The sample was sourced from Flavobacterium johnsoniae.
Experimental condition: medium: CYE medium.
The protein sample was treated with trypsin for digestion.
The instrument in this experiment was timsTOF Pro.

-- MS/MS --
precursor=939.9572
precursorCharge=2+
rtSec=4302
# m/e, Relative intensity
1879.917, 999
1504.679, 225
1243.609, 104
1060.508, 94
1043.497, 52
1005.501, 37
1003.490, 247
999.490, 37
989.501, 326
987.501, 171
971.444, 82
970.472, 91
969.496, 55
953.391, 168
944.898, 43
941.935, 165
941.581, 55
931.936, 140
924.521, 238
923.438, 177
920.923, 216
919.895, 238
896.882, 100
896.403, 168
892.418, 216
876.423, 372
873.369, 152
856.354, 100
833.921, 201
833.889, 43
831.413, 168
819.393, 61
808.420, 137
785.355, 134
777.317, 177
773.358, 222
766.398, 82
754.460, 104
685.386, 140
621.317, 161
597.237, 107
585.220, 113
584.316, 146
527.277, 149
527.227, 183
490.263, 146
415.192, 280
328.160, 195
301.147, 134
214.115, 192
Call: NVNSGASM[+15.9949]LLGPTMDSLR (99%)
Modifications: oxidation on M8; Matched intensity: 32%; Cleavages seen: 9 of 17; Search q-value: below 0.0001
Fragment matches: y4 = 490.263; y7 = 819.393; y8 = 876.423; y9 = 989.501; b2 = 214.115; b3 = 328.160; b4 = 415.192; b8 = 777.317; b10 = 1003.490; b11 = 1060.508; b15 = 1504.679; b9-17 = 873.369; b11-17 = 1043.497; internal VNS = 301.147